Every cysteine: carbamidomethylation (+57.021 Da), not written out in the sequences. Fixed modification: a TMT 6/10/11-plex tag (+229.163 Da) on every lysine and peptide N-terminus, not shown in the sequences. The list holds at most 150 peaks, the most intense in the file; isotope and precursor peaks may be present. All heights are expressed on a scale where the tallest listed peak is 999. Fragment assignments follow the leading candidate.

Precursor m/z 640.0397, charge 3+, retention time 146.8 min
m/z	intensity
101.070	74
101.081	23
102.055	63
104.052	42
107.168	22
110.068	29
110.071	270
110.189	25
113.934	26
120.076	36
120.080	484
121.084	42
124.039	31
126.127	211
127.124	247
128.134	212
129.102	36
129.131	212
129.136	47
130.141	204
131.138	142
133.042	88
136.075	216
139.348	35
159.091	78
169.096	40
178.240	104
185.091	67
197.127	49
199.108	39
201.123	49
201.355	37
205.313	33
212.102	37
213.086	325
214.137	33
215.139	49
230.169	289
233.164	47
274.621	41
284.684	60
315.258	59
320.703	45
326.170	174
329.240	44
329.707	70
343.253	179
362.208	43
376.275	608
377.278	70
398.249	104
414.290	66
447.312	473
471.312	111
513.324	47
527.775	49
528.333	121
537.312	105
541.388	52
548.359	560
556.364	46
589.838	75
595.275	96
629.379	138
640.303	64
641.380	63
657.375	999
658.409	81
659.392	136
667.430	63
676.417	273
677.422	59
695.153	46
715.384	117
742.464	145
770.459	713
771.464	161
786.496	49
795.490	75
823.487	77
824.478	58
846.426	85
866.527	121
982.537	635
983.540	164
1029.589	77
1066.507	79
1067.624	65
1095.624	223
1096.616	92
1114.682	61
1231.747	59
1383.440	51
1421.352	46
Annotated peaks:
657.375  b4
770.459  b5
982.537  b7
376.275  y1
548.359  y3
120.080  F immonium
447.312  y2
213.086  internal PD
230.169  cleaved tag
676.417  y4
127.124  tag reporter
1095.624  b8
129.131  tag reporter
128.134  tag reporter
126.127  tag reporter
130.141  tag reporter
343.253  b1
326.170  internal LPD
983.540  b7 isotope
771.464  b5 isotope
742.464  a5
131.138  tag reporter
629.379  a4
659.392  y4-NH3
528.333  b3
658.409  y4-H2O
823.487  y5
101.070  Q immonium
377.278  y1 isotope
329.707  y4-H2O(2+)
185.091  internal PD-CO
414.290  b2
1067.624  a8
102.055  E immonium
315.258  a1
677.422  y4 isotope
129.136  tag reporter
121.084  F immonium isotope
Leading candidate: LANELPDLFQTAK, confident
Modifications: only the fixed ones; Theoretical neutral mass: 1917.0977 Da; Mass error: -0.2 ppm; Share of listed intensity explained: 71%; Bonds covered: 11 of 12; Species: Felis catus; Precursor neutral mass: 1917.097 Da

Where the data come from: Sample origin: Felis catus. The digest was prepared with trypsin. Data were collected on Orbitrap Fusion Lumos.